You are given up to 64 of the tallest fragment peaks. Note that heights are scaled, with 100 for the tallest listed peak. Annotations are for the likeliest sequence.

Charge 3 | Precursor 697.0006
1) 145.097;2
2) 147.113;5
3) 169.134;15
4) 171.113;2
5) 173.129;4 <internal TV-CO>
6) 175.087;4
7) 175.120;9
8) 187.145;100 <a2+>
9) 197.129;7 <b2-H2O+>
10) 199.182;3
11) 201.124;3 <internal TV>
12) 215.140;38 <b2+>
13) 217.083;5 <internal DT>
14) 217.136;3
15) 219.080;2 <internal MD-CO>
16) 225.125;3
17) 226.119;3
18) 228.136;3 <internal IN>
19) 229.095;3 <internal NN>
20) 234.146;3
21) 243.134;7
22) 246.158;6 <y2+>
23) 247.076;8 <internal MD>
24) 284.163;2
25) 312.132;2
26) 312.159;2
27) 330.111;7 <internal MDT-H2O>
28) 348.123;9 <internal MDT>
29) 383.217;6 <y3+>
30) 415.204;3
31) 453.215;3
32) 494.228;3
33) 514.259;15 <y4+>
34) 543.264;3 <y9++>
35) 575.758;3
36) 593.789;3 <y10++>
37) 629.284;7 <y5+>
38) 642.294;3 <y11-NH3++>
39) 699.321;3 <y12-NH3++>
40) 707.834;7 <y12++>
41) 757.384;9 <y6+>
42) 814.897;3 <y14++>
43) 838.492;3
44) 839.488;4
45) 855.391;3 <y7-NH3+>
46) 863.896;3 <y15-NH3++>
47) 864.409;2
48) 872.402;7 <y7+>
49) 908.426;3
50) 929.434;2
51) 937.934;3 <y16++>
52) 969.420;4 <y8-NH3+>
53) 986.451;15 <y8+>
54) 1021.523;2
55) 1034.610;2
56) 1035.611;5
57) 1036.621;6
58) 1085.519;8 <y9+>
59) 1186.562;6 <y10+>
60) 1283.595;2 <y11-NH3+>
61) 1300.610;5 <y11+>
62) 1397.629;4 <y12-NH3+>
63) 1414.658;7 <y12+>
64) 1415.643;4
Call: TLMDTINNTVNDKDMHGR(me) (more likely than not)

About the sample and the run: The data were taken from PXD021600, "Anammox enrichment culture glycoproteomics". The study covers Candidatus Kuenenia stuttgartensis and Candidatus Brocadia sapporoensis. Peptides were produced with trypsin as the protease. MS instrument: Q Exactive | fragmentation: HCD.